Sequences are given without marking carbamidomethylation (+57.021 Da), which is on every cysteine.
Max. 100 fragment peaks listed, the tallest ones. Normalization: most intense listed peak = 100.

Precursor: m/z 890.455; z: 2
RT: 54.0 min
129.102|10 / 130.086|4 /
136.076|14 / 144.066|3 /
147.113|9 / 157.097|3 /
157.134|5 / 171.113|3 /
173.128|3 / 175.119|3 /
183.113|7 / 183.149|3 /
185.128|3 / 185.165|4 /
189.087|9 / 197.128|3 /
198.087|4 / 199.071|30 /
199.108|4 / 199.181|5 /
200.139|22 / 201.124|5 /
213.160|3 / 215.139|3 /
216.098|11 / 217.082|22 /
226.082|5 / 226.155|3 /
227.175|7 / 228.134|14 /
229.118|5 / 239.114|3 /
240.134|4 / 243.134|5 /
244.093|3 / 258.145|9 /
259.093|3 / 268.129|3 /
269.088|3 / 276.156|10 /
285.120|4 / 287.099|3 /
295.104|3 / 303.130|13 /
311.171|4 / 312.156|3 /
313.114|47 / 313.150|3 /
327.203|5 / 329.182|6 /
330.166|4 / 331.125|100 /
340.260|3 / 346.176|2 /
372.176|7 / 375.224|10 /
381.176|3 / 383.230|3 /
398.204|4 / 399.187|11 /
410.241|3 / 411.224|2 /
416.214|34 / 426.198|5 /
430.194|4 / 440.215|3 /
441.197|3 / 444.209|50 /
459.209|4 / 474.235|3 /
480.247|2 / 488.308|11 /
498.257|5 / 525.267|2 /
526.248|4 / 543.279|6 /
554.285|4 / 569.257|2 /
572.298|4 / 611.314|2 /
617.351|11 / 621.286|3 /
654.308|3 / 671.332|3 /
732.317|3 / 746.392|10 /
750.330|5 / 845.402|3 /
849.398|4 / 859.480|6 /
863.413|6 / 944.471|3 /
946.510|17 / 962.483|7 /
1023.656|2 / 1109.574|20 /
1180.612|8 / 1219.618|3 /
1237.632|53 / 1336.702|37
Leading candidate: DTNIVGAYSLEELVEK
Est. probability: 99%
Close rivals: none
Theoretical neutral mass: 1778.8938 Da; Intensity explained: 80%; Bond coverage: 14 of 15; Source protein: 6-phosphogluconate dehydrogenase, decarboxylating (gnd, B6ERV5); Protein's organism: Aliivibrio salmonicida; Precursor neutral mass: 1778.895 Da
Ion assignments: 147.113 = y1 | 276.156 = y2 | 375.224 = y3 | 488.308 = y4 | 617.351 = y5 | 746.392 = y6 | 859.480 = y7 | 946.510 = y8 | 1109.574 = y9 | 1180.612 = y10 | 1237.632 = y11 | 1336.702 = y12 | 217.082 = b2 | 331.125 = b3 | 444.209 = b4 | 543.279 = b5 | 671.332 = b7 | 129.102 = y1-18 | 130.086 = y1-17 | 258.145 = y2-18 | 1219.618 = y11-18 | 199.071 = b2-18 | 313.114 = b3-18 | 426.198 = b4-18 | 525.267 = b5-18 | 526.248 = b5-17 | 654.308 = b7-17 | 189.087 = a2 | 303.130 = a3 | 416.214 = a4 | 157.097 = int. VG | 173.128 = int. SL-28 | 183.113 = int. SL-18 | 185.165 = int. IV-28 | 198.087 = int. TN-18 | 200.139 = int. NI-28 | 201.124 = int. SL | 213.160 = int. IV | 215.139 = int. LE-28 | 216.098 = int. TN | 228.134 = int. NI | 229.118 = int. VE | 243.134 = int. LE | 259.093 = int. EE | 311.171 = int. TNI-18 | 312.156 = int. SLE-18 | 327.203 = int. NIV | 329.182 = int. TNI | 330.166 = int. SLE | 372.176 = int. LEE | 459.209 = int. SLEE | 136.076 = Imm-Y

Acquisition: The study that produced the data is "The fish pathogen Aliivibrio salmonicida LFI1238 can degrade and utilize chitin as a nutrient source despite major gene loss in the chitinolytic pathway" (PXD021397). Taxonomy: Aliivibrio salmonicida LFI1238. Sample details: strain: LFI1238; medium: minimal medium with 1% beta-chitin as sole carbon source; time: mid-exponential phase. Digested with trypsin. Acquisition: HCD on Q Exactive.